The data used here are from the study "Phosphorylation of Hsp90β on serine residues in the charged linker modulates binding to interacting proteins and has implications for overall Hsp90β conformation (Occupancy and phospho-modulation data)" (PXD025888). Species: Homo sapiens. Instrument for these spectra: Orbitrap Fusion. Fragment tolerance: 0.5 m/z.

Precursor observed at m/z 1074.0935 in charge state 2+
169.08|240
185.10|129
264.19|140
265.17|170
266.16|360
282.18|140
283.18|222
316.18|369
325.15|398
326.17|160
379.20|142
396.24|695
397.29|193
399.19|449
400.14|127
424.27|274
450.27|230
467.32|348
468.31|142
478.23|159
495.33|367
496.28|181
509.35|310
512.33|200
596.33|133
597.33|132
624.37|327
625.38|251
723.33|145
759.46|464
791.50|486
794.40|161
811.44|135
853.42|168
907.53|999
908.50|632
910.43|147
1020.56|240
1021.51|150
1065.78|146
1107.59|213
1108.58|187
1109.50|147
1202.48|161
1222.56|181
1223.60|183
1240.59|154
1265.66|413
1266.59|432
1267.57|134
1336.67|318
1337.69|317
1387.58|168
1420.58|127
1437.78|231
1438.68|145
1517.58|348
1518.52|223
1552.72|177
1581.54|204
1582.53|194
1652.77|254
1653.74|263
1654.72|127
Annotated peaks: 169.08 (b2); 264.19 (b3-H2O); 265.17 (y2-H2O); 266.16 (y2-NH3); 282.18 (b3); 283.18 (y2); 379.20 (b4-NH3 or y3-NH3); 396.24 (y3 or b4); 467.32 (a5); 478.23 (b5-NH3); 495.33 (b5); 509.35 (y4); 596.33 (b6); 624.37 (y5); 723.33 (y6); 794.40 (b8-NH3); 811.44 (b8); 907.53 (y8); 908.50 (y8 isotope); 1020.56 (y9); 1021.51 (y9 isotope); 1107.59 (y10); 1108.58 (y10 isotope); 1222.56 (b13-H2O); 1223.60 (b13-NH3); 1240.59 (b13); 1265.66 (y12); 1336.67 (y13); 1437.78 (y14); 1438.68 (y14 isotope); 1652.77 (y16); 1653.74 (y16 isotope)
Best candidate: APLNVTNTAGTSLPSVDLLQK[Label:13C(6)15N(2)]
P(correct): 0.99
Calculated mass: 2146.1725 Da | Precursor error: -0.0 ppm | Matched intensity: 54% | Bond coverage: 14 of 20 | Source protein: mRNA-decapping enzyme 1A (DCP1A, Q9NPI6) | Location: 377-397 | Organism: Homo sapiens | Observed mass: 2146.172 Da | Order not fixed by the main ion series: A1-P2, N4-V5, G10-T11, P14-S15, Q20-K21